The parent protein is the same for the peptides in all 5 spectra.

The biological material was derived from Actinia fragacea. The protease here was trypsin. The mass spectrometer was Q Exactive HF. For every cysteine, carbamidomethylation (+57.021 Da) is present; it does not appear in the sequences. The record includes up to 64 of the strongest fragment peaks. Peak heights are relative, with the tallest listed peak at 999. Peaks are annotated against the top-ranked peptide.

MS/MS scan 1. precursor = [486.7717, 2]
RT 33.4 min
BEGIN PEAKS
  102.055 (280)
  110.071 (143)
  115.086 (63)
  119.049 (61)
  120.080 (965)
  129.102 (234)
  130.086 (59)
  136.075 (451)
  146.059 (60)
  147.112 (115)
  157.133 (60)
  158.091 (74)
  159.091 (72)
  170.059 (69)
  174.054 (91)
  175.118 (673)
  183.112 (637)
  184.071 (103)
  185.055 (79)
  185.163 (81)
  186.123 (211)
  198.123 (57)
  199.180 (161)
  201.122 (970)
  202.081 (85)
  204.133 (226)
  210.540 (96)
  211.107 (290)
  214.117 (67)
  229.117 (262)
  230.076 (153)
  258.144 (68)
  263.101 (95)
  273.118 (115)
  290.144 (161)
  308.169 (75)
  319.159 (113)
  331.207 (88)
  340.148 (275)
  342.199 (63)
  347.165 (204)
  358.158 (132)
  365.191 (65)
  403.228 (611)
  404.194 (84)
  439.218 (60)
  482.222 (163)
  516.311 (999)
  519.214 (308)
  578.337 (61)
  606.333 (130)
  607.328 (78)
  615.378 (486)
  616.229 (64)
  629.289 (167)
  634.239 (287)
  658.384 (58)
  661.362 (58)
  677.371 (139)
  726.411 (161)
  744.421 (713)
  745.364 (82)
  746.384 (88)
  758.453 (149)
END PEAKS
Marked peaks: 175.118 is y1 +R, 290.144 is y2 +D, 403.228 is y3 +I, 516.311 is y4 +I, 615.378 is y5 +V, 744.421 is y6 +E, 229.117 is b2 +EV, 358.158 is b3 +E, 158.091 is y1-NH3, 273.118 is y2-NH3, 726.411 is y6-H2O, 211.107 is b2-H2O, 340.148 is b3-H2O, 439.218 is b4-H2O, 102.055 is a1, 201.122 is a2, 342.199 is int. EVI
Call: EVEVIIDR (prob. 99%)

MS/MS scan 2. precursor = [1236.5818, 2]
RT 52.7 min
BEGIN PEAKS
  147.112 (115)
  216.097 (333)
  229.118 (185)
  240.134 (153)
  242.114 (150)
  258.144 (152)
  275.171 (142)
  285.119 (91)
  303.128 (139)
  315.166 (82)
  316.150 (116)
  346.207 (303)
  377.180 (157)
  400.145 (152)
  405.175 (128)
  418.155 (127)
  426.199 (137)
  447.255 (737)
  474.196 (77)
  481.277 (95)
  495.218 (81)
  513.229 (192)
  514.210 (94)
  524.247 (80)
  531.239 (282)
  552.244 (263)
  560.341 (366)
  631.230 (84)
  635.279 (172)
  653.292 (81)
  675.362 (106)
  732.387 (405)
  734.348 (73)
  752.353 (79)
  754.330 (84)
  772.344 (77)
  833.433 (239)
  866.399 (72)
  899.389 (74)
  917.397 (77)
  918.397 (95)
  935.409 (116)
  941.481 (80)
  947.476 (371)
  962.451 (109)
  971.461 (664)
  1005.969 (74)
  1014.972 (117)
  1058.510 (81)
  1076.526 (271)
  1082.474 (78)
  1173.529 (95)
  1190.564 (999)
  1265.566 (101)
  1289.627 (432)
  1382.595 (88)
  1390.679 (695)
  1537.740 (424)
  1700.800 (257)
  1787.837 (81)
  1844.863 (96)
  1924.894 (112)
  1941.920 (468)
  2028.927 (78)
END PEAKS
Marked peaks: 147.112 is y1 +K, 275.171 is y2 +Q, 346.207 is y3 +A, 447.255 is y4 +T, 560.341 is y5 +I, 675.362 is y6 +D, 732.387 is y7 +G, 833.433 is y8 +T, 947.476 is y9 +N, 1076.526 is y10 +E, 1190.564 is y11 +N, 1289.627 is y12 +V, 1390.679 is y13 +T, 1537.740 is y14 +F, 1700.800 is y15 +Y, 1787.837 is y16 +S, 1844.863 is y17 +G, 1941.920 is y18 +P, 971.461 is y18 2+, 2028.927 is y19 +S, 1014.972 is y19 2+, 229.118 is b2 +LD, 316.150 is b3 +S, 531.239 is b5 +QS, 772.344 is b8 +PGS, 935.409 is b9 +Y, 1082.474 is b10 +F, 258.144 is y2-NH3, 1058.510 is y10-H2O, 1173.529 is y11-NH3, 1924.894 is y18-NH3, 962.451 is y18-H2O 2+, 1005.969 is y19-H2O 2+, 426.199 is b4-H2O, 513.229 is b5-H2O, 514.210 is b5-NH3, 754.330 is b8-H2O, 917.397 is b9-H2O, 1265.566 is b12-NH3, 216.097 is int. SQ, 242.114 is int. SPG, 285.119 is int. SQS-H2O, 303.128 is int. SQS, 315.166 is int. TVN, 405.175 is int. PGSY, 418.155 is int. DSQS, 552.244 is int. PGSYF, 653.292 is int. PGSYFT
Call: LDSQSPGSYFTVNENTGDITAQK (prob. 99%)

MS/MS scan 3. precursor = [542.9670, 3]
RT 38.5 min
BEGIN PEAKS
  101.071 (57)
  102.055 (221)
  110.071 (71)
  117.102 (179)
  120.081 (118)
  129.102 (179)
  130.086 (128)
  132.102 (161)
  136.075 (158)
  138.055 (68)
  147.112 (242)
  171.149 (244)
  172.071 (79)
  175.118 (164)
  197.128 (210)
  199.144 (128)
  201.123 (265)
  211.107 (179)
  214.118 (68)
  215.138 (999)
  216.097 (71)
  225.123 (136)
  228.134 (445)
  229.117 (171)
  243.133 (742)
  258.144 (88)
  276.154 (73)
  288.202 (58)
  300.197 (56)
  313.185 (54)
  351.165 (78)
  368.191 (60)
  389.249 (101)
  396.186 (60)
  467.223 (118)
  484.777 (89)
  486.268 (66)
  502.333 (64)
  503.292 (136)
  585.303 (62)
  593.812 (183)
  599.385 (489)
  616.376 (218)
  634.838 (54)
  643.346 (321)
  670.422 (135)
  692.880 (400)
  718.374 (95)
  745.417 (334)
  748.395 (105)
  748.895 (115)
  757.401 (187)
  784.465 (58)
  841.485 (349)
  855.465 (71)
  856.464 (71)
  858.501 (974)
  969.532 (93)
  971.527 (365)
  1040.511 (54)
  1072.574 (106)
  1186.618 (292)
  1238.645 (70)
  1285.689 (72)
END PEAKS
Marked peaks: 147.112 is y1 +K, 276.154 is y2 +E, 718.374 is y6, 971.527 is y8 +PR, 486.268 is y8 2+, 1072.574 is y9 +T, 1186.618 is y10 +N, 593.812 is y10 2+, 1285.689 is y11 +V, 643.346 is y11 2+, 692.880 is y12 2+ +V, 757.401 is y13 2+ +E, 243.133 is b2 +IE, 129.102 is y1-H2O, 130.086 is y1-NH3, 258.144 is y2-H2O, 856.464 is y7-H2O, 585.303 is y10-NH3 2+, 634.838 is y11-NH3 2+, 748.395 is y13-H2O 2+, 748.895 is y13-NH3 2+, 225.123 is b2-H2O, 215.138 is a2, 171.149 is int. VV-CO, 199.144 is int. VV, 201.123 is int. EV-CO, 211.107 is int. EV-H2O, 214.118 is int. VN, 216.097 is int. NT, 229.117 is int. EV, 313.185 is int. VVN, 102.055 is immonium E, 120.081 is immonium F
Call: IEVVNTPRPPTFEK (prob. 99%)
Further peaks fit a co-eluting peptide: VQLELTQVR [z=2] - 175.118 is y1, 228.134 is b2, 503.292 is y4, 616.376 is y5, 745.417 is y6, 858.501 is y7

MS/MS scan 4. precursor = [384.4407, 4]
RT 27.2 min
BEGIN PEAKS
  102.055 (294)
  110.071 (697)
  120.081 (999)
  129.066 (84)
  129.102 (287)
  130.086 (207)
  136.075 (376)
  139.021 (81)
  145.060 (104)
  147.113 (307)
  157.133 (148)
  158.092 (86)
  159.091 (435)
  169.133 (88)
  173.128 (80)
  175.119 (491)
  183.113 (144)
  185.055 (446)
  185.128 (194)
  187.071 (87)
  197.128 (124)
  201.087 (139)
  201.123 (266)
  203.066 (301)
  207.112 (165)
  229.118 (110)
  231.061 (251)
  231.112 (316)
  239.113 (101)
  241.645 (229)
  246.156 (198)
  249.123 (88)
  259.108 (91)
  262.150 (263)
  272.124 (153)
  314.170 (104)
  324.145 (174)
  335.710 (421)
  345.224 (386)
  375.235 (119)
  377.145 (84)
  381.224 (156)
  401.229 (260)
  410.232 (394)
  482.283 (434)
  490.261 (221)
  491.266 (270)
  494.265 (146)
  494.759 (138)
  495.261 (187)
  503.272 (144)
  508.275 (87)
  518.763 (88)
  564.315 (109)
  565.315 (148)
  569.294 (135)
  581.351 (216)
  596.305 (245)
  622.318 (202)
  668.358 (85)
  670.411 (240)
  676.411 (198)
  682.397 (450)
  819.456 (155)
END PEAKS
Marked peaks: 175.119 is y1 +R, 246.156 is y2 +A, 345.224 is y3 +V, 482.283 is y4 +H, 241.645 is y4 2+, 581.351 is y5 +V, 682.397 is y6 +T, 819.456 is y7 +H, 410.232 is y7 2+, 503.272 is y8 2+ +W, 596.305 is y10 2+ +GE, 229.118 is b2 +LD, 158.092 is y1-NH3, 401.229 is y7-H2O 2+, 494.265 is y8-H2O 2+, 494.759 is y8-NH3 2+, 201.123 is a2, 102.055 is immonium E, 110.071 is immonium H, 159.091 is immonium W
Call: LDDGEWHTVHVAR (prob. 99%)

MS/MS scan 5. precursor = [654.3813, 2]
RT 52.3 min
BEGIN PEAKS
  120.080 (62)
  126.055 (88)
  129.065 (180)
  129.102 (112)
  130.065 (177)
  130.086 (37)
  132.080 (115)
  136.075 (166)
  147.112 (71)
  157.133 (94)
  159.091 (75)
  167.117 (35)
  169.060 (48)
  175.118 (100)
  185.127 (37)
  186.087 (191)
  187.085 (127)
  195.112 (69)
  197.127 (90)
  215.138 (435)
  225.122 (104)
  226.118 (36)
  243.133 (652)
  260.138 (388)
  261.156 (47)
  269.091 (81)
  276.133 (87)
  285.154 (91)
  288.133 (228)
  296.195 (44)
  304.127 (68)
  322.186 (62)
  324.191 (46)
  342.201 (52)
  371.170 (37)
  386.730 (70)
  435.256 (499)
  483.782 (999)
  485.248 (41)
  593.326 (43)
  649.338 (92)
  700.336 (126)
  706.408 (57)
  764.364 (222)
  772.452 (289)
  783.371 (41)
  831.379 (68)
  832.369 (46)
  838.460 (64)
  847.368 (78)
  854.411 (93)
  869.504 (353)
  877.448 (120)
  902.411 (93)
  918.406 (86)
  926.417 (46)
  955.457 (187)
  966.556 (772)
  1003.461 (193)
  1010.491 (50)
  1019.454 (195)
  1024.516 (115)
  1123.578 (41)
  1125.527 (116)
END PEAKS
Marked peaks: 147.112 is y1 +K, 261.156 is y2 +N, 772.452 is y7, 386.730 is y7 2+, 869.504 is y8 +P, 435.256 is y8 2+, 966.556 is y9 +P, 483.782 is y9 2+, 243.133 is b2 +EL, 342.201 is b3 +V, 129.102 is y1-H2O, 130.086 is y1-NH3, 225.122 is b2-H2O, 324.191 is b3-H2O, 215.138 is a2, 167.117 is int. PP-CO, 195.112 is int. PP, 197.127 is int. VP, 593.326 is int. PPPTSL
Call: ELVPPPTSLLNK (prob. 99%)
Further peaks fit a co-eluting peptide: TWTAM(ox)NTYFR [z=2] - 175.118 is y1, 288.133 is b2, 322.186 is y2, 485.248 is y3, 700.336 is y5, 847.368 is y6, 918.406 is y7, 1019.454 is y8

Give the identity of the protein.
Protocadherin-like protein (LOC116305383, A0A6P8IZC5, Actinia tenebrosa).